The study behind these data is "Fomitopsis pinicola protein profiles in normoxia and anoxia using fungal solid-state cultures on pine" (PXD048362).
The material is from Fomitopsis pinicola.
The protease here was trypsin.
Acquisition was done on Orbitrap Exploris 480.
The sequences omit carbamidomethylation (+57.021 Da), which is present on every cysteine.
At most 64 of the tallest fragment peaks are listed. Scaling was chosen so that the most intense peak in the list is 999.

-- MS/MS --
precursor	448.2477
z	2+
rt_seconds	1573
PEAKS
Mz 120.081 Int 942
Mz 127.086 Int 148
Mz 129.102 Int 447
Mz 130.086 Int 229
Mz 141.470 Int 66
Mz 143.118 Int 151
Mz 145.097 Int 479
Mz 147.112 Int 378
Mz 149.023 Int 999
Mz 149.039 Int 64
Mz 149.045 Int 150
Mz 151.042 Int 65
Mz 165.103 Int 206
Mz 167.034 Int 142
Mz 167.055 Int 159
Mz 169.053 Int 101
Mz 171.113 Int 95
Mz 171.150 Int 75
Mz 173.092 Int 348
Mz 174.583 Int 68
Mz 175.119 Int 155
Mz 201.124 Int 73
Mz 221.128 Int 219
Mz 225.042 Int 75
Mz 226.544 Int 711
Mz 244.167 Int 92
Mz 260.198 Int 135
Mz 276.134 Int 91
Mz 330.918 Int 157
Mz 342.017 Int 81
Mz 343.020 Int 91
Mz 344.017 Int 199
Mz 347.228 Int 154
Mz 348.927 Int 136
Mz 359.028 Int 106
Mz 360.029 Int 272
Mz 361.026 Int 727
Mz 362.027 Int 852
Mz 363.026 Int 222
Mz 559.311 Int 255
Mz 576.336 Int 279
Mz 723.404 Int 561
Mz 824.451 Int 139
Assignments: 147.11 [y1 +K], 260.20 [y2 +L], 347.23 [y3 +S], 576.34 [y5 +QT], 723.40 [y6 +F], 824.45 [y7 +T], 173.09 [b2 +AT], 129.10 [y1-H2O], 130.09 [y1-NH3], 559.31 [y5-NH3], 145.10 [a2], 120.08 [F immonium]
Top candidate: ATFQTSLK (0.99)
Mods: none
Formula: C40H66N10O13
Theoretical neutral mass: 894.4811 Da
Bonds covered: 6 of 7
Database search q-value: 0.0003
Residues the ladder does not order: Q4-T5